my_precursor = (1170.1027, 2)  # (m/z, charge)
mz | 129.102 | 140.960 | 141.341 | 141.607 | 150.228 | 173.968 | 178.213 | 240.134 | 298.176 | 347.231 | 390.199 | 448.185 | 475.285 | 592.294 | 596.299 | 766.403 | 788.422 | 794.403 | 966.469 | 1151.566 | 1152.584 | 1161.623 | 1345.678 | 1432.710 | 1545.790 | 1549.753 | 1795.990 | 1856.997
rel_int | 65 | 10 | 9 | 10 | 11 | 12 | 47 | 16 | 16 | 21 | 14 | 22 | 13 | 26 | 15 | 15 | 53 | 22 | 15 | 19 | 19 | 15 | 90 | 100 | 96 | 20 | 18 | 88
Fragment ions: y3 +SIK (347.231), y4 +Q (475.285), y12 (1345.678), y13 +S (1432.710), y14 +L (1545.790), y17 +PTI (1856.997), b7 (794.403), b14 (1549.753), y1-H2O (129.102), a7 (766.403), int LSP (298.176)
Best candidate: (pyro)-QNEKPTILSPESEISEVQSIK, probability 0.90
Mods: cyclisation to pyroglutamate on the N-terminus
Calculated mass: 2338.1904 Da
Precursor error: +0.2 ppm
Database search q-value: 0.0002
From protein: Uncharacterized protein LOC113494126 isoform X1 (LOC113494126, A0A7E5VIJ3)
Measured neutral mass: 2338.191 Da

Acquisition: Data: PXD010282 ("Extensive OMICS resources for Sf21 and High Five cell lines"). Species in the dataset: Spodoptera frugiperda and Trichoplusia ni. Conditions of this sample: strain: High Five; material: cells; extract: tryptic peptides, high pH reversed-phase prefractionated; method: MaxQuant Andromeda peak list, HCD FTMS. The protease here was trypsin. Fragments with a clear isotope pattern were recalculated as singly charged ions.